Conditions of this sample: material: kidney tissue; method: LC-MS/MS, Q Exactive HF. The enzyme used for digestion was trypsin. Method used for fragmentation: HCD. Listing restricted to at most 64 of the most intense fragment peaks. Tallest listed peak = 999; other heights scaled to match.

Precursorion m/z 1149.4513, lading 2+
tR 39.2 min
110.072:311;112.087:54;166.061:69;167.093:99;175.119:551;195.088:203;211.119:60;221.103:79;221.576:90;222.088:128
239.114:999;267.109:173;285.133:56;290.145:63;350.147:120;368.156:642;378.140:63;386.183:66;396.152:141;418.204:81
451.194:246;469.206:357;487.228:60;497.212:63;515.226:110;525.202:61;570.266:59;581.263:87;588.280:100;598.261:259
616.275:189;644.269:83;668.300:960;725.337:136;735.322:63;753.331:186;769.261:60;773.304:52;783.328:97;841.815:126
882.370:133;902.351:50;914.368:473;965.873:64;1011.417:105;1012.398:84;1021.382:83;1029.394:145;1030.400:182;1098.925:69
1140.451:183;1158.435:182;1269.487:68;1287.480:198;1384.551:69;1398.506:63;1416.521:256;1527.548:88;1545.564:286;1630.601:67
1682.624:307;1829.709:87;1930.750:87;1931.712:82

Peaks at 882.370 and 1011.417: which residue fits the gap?
The observed gap, 129.047, agrees with the residue mass of glutamate (E), 129.043.

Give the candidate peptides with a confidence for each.
THETFHEEEEDMDSYQDR
Confidence in the match: 0.99

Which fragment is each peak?
110.072  H immonium
112.087  R-NH3 immonium
175.119  y1
211.119  a2
221.103  b2-H2O
239.114  b2
267.109  int HE
285.133  int FH
290.145  y2
350.147  b3-H2O
368.156  b3
378.140  int HEE-H2O
386.183  int TFH
396.152  int HEE
418.204  y3
451.194  b4-H2O
469.206  b4
515.226  int HETF
581.263  y4
588.280  a5
598.261  b5-H2O
616.275  b5
668.300  y5
725.337  a6
735.322  b6-H2O
753.331  b6
783.328  y6
841.815  y13 2+
882.370  b7
914.368  y7
965.873  y15 2+
1011.417  b8
1021.382  y16-H2O 2+
1029.394  y8
1030.400  y16 2+
1098.925  y17 2+
1140.451  b9
1158.435  y9
1287.480  y10
1398.506  y11-H2O
1416.521  y11
1527.548  y12-H2O
1545.564  y12
1630.601  b13
1682.624  y13
1930.750  y15